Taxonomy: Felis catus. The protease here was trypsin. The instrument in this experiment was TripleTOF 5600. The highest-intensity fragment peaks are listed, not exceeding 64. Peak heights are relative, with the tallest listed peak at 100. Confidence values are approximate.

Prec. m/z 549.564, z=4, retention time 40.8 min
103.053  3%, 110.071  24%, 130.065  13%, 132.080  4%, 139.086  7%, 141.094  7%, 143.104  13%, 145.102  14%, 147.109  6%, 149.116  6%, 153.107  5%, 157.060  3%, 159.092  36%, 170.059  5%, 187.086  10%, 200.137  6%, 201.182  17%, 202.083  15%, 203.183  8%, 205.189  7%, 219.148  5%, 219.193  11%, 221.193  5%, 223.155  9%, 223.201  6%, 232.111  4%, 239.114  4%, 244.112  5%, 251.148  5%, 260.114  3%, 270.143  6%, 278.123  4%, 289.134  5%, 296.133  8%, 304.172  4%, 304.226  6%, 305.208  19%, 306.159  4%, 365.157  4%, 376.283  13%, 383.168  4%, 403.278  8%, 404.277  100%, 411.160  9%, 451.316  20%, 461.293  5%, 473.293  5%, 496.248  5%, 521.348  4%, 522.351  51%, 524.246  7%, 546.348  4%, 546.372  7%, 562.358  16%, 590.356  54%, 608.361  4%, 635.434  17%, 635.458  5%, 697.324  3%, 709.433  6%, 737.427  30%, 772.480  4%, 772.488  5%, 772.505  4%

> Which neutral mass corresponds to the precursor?
A neutral mass of 2194.227 Da follows from (m/z − 1.00728) × 4.

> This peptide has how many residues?
Residue count: 14.

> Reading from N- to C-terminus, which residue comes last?
The residue is lysine (K).

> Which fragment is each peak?
451.316 -> y1 +K(+304.21), 522.351 -> y2 +A, 635.434 -> y3 +I, 772.488 -> y4 +H, 404.277 -> b1 +(+304.21)-V, 590.356 -> b2 +W, 737.427 -> b3 +F, 376.283 -> a1, 562.358 -> a2, 709.433 -> a3, 202.083 -> internal-SN, 223.155 -> internal-HI-CO, 239.114 -> internal-TH, 251.148 -> internal-HI, 278.123 -> internal-GTH-H2O, 296.133 -> internal-GTH, 411.160 -> internal-DGTH, 110.071 -> H immonium, 159.092 -> W immonium, 305.208 -> intact tag

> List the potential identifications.
(+304.21)-VWFVSNIDGTHIAK(+304.21)
Confidence in the match: 0.99

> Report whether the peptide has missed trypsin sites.
No site was missed.

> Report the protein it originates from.
Glucose-6-phosphate isomerase (GPI, A0ABI7XMM7), residues 261 to 274.